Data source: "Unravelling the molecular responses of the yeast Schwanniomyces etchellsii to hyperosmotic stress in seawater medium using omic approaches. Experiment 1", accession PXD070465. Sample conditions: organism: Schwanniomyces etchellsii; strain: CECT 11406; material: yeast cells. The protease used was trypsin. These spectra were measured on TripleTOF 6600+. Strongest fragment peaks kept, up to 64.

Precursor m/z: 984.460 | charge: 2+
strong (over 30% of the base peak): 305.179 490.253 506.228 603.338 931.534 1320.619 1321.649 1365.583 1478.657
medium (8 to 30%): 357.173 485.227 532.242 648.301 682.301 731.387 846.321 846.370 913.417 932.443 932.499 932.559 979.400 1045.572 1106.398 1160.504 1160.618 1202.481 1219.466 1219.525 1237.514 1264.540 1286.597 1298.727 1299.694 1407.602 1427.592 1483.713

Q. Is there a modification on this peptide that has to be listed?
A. Yes, this peptide has carbamidomethylation on C8.

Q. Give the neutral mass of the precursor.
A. Taking the proton mass 1.00728 off the m/z and then multiplying by 2 gives 1966.905 Da.

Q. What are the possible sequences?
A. AAVDAGYC(cam)DNSLQIGQTGK
Conf.: 99%
Other candidates: none found

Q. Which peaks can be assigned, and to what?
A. [(305.179, "y3"), (490.253, "y5"), (603.338, "y6"), (931.534, "y9"), (1045.572, "y10"), (1320.619, "y12"), (1483.713, "y13"), (913.417, "y17++"), (357.173, "b4"), (485.227, "b6"), (648.301, "b7"), (1237.514, "b12"), (1365.583, "b13"), (1478.657, "b14"), (1219.525, "b12-H2O")]

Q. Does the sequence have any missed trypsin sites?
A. None.

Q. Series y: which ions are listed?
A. y3, y5, y6, y9, y10, y12, y13 and y17.

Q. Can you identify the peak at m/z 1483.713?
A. For m/z 1483.713, the assignment is y13: the last 13 residues (YCDNSLQIGQTGK), charge 1+.